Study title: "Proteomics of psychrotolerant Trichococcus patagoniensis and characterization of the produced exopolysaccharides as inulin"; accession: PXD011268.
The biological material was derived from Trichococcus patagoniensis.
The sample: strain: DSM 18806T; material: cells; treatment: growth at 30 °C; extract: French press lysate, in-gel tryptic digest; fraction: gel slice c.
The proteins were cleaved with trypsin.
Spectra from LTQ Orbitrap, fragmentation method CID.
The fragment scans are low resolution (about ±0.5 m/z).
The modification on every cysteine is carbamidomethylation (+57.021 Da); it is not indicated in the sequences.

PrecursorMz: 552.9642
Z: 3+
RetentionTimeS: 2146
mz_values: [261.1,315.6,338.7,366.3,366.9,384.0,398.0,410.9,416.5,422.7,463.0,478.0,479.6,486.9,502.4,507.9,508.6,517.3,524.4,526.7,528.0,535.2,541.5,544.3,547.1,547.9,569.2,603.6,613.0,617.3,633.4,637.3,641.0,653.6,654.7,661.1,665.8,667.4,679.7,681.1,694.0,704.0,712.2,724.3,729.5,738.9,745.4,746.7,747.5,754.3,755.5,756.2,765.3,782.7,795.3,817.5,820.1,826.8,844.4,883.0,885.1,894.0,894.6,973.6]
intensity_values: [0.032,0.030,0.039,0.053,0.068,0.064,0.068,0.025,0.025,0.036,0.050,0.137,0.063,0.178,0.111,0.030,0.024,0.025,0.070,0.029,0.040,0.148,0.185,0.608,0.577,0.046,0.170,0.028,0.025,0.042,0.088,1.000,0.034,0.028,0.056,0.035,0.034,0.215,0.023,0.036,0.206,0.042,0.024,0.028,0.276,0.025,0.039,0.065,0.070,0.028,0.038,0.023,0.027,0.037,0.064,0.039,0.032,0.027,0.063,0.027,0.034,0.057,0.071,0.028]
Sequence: QAALWDQVKDQLNK
Estimated confidence: 99%
Other candidates: n/a
Calculated monoisotopic mass: 1655.8631 Da
Backbone bonds with an ion: 9 of 13
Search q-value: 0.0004
Source protein: Phosphate ABC transporter ATP-binding protein (PhoT family) (C8U37_106145, A0A2T5IMF4)
Protein positions: 147-160
Neutral mass: 1655.871 Da
Order taken from the database: Q1-A2, D6-Q7, Q11-L12, N13-K14
Peak annotations:
261.1	y2
422.7	y7++
478.0	y8-H2O++
486.9	y8++ or y12+++
502.4	y4
535.2	y9-H2O++
544.3	y9++
547.1	parent-H2O+++
569.2	b10-H2O++
617.3	y5
633.4	b11-H2O++
637.3	y10++
667.4	b6-H2O
694.0	y11++
729.5	y12++
745.4	y6
844.4	y7